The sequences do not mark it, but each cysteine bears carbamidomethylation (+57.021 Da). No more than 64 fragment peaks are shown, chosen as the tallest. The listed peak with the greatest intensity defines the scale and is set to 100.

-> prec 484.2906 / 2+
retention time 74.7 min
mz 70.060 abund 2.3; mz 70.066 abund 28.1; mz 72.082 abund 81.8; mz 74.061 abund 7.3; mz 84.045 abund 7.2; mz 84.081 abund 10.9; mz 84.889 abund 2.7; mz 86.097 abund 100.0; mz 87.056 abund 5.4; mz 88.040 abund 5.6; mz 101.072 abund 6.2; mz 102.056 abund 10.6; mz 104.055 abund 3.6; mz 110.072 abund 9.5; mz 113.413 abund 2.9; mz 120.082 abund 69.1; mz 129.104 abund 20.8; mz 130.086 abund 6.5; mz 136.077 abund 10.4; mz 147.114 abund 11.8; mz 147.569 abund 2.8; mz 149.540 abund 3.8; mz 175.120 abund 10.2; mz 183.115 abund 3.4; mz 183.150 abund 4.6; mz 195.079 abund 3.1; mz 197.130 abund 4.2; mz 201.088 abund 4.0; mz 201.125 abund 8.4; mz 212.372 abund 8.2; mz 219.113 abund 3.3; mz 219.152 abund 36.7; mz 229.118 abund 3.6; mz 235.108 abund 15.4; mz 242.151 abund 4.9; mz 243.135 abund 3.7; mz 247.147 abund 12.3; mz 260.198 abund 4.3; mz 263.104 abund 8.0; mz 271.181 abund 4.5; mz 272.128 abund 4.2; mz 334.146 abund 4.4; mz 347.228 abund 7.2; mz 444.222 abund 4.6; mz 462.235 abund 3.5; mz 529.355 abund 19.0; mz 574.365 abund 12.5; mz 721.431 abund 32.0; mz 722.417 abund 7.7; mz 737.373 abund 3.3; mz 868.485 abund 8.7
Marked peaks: 147.114 (y(1)+); 260.198 (y(2)+); 347.228 (y(3)+); 574.365 (y(6)+); 721.431 (y(7)+); 868.485 (y(8)+); 247.147 (b(2)+); 129.104 (y(1)-H2O+); 130.086 (y(1)-NH3+); 219.152 (a(2)+); 183.115 (internal LS-H2O); 201.125 (internal LS); 72.082 (imm. V); 84.081 (imm. K-NH3); 86.097 (imm. L/I); 120.082 (imm. F)
ID: VFFGGLSIK (prob. 99%)
Modifications: none; Share of listed intensity explained: 65%; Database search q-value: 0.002; Observed mass: 966.567 Da; Peptide ends: one end was not made by the enzyme

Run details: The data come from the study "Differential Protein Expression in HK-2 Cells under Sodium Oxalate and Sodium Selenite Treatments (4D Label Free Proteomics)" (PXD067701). The sample was sourced from Homo sapiens. Recorded for this sample: strain: HK-2; material: cells. Digestion enzyme: trypsin. Mass spectrometer: Q Exactive. Fragmentation method: HCD.